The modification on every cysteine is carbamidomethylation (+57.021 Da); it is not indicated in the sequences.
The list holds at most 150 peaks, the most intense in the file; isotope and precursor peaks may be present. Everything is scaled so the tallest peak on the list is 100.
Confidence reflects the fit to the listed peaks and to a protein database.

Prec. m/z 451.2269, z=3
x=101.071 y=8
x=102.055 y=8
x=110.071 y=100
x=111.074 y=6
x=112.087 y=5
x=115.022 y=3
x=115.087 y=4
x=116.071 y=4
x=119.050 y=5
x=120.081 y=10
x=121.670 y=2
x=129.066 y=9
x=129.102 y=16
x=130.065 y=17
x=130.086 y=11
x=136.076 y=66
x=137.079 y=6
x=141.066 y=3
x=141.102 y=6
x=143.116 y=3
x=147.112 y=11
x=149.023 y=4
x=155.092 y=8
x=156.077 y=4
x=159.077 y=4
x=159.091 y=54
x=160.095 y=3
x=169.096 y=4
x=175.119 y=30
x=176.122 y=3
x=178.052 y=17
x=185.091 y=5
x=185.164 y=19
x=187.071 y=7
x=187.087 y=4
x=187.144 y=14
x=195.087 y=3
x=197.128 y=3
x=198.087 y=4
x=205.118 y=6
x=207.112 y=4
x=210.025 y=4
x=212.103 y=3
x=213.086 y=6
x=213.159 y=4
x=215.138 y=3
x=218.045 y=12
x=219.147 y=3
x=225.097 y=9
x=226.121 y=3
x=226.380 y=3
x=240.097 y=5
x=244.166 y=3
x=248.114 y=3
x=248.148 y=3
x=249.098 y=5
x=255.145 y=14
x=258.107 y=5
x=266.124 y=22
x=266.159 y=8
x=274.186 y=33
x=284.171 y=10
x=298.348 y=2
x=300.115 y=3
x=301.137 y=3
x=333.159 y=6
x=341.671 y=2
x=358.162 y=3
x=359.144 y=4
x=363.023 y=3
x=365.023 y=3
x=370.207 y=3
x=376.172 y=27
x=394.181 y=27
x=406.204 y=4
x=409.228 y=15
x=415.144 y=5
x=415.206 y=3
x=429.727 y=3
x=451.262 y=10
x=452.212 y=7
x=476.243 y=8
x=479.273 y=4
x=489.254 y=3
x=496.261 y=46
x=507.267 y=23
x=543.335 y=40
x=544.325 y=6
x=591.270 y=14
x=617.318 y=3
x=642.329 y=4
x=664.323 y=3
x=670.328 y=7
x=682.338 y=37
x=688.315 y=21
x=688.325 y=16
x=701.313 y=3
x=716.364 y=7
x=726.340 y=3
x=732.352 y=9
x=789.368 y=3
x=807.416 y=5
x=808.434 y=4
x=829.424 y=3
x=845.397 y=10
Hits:
* HQQLYWSHPR - 0.99
Calculated mass: 1350.6582 Da
Precursor mass error: +0.5 ppm
Bond coverage: 7 of 9
Observed mass: 1350.659 Da
Stretches of unproven order: H1-Q2, H8-P9
Peak identities: 101.071 [imm Q], 110.071 [imm H], 111.074 [imm H M+1], 112.087 [imm R-NH3], 136.076 [imm Y], 137.079 [imm Y M+1], 159.091 [imm W], 160.095 [imm W M+1], 175.119 [y1], 176.122 [y1 M+1], 205.118 [y3^2], 225.097 [SH internal], 248.114 [b2-H2O], 249.098 [b2-NH3], 255.145 [y2-NH3], 266.124 [b2], 333.159 [y5-NH3^2], 341.671 [y5^2], 370.207 [QQL internal], 376.172 [b3-H2O], 394.181 [b3], 409.228 [y3], 479.273 [a4], 489.254 [b4-H2O], 496.261 [y4], 507.267 [b4], 642.329 [a5], 664.323 [y5-H2O], 670.328 [b5], 682.338 [y5], 845.397 [y6]

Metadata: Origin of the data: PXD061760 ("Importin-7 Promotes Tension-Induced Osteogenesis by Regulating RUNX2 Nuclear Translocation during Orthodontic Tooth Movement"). Source species: Rattus norvegicus. The sample: material: bone marrow mesenchymal stem cells (lysate); pull-down: anti-IPO7 antibody; extract: immunoprecipitate. For digestion, trypsin was used. Which instrument? Q Exactive. Processing: isotope clusters collapsed and converted to charge 1; other peaks left as measured.